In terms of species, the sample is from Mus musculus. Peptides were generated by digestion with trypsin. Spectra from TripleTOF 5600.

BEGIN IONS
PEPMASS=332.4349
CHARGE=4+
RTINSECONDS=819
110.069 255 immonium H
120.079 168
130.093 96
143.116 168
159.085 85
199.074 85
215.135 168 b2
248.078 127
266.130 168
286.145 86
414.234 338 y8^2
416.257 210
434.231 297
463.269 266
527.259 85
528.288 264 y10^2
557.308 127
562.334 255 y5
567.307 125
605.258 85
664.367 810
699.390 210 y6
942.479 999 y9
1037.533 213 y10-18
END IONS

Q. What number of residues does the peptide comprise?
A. Residue count: 13.

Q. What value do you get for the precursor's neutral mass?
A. Neutral mass = 4 × (m/z − 1.00728) = 1325.710 Da.

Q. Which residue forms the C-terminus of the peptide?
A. Residue: lysine (K).

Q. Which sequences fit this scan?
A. LTGLDAGHSATRK
Confidence: very high, 99%

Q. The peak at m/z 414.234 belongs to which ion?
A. The m/z 414.234 peak is y8^2, meaning the last 8 residues (AGHSATRK), charge 2+.

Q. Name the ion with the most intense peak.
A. At m/z 942.479 the ion is y9, which denotes the last 9 residues (DAGHSATRK), charge 1+.

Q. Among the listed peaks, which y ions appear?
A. y5, y6, y8, y9 and y10.

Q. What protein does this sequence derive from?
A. Sulfate anion transporter 1 (Slc26a1, P58735), residues 566 to 578.